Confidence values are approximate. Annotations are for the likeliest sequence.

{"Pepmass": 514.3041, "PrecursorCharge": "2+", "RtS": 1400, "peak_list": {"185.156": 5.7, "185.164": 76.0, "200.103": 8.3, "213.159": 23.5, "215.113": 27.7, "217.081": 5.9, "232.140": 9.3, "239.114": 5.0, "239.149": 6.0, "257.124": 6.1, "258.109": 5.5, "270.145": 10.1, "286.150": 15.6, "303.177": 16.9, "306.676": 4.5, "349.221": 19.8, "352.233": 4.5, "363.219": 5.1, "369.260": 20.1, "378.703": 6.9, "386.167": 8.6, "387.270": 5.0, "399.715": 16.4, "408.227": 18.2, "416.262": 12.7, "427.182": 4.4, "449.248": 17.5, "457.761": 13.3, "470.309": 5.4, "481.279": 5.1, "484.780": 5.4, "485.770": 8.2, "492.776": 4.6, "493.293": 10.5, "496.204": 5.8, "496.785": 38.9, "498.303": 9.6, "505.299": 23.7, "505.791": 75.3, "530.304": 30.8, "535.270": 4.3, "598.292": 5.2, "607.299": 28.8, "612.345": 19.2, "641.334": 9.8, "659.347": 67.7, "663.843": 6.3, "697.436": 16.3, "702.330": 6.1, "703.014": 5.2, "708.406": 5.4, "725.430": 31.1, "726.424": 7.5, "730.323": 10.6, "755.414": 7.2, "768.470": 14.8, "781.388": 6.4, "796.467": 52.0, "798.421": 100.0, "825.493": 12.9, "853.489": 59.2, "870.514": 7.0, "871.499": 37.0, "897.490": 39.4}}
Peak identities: 232.140 (y2) | 303.177 (y3) | 416.262 (y4) | 530.304 (y5) | 659.347 (y6) | 408.227 (y7++) | 457.761 (y8++) | 213.159 (b2) | 369.260 (b3) | 498.303 (b4) | 612.345 (b5) | 306.676 (b5++) | 725.430 (b6) | 363.219 (b6++) | 796.467 (b7) | 853.489 (b8) | 215.113 (y2-NH3) | 286.150 (y3-NH3) | 641.334 (y6-H2O) | 798.421 (y7-NH3) | 399.715 (y7-NH3++) | 897.490 (y8-NH3) | 449.248 (y8-NH3++) | 352.233 (b3-NH3) | 481.279 (b4-NH3) | 708.406 (b6-NH3) | 185.164 (a2) | 470.309 (a4) | 697.436 (a6) | 768.470 (a7) | 825.493 (a8) | 505.299 (parent-H2O++) | 505.791 (parent-NH3++)
Best match: LVRENLAGR, 0.99
Modified residues: none
Monoisotopic mass: 1026.5934 Da
Share of listed intensity explained: 74%
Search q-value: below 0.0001
Organism: Chaetomium thermophilum
Neutral mass: 1026.594 Da
Residues whose order the peaks leave open: none

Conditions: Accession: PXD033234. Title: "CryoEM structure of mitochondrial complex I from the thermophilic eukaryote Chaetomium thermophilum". The sample material stems from Thermochaetoides thermophila. Sample conditions: material: purified mitochondrial complex I. Enzymatic digestion was performed using trypsin. Recorded with HCD fragmentation (instrument: Orbitrap Fusion Lumos).